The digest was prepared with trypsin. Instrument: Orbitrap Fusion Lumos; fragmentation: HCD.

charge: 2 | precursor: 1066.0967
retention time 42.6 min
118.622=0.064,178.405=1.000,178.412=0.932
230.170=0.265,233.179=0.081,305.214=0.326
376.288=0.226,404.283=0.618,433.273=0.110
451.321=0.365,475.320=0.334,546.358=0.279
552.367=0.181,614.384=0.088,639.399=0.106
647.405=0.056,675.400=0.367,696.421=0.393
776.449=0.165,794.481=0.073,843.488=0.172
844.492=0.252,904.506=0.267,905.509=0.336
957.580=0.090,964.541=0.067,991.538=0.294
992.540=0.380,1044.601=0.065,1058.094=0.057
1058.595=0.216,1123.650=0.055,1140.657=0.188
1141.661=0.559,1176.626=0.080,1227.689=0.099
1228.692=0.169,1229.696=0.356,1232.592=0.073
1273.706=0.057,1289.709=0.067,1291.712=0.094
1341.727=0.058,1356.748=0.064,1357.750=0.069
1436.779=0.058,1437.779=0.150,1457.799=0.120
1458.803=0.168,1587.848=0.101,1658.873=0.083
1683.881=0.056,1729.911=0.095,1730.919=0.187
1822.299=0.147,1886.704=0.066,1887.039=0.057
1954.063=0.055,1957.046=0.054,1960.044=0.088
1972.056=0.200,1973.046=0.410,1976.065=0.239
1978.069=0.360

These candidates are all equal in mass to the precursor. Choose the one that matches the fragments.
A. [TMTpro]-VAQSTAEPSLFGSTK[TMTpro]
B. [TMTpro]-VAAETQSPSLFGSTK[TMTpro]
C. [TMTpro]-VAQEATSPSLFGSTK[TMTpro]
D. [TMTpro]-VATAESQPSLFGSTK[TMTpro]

Option B, [TMTpro]-VAAETQSPSLFGSTK[TMTpro]. Matched fragment ions of the b and y series: 9 for A, 14 for B, 11 for C and 11 for D.

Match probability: 0.99
Peaks accounted for: 305.214 [tag ion] | 376.288 [a1] | 404.283 [b1] | 451.321 [y1] | 475.320 [b2] | 546.358 [b3] | 552.367 [y2] | 639.399 [y3] | 647.405 [a4] | 675.400 [b4] | 696.421 [y4] | 776.449 [b5] | 843.488 [y5] | 904.506 [b6] | 991.538 [b7] | 1140.657 [y8] | 1227.689 [y9]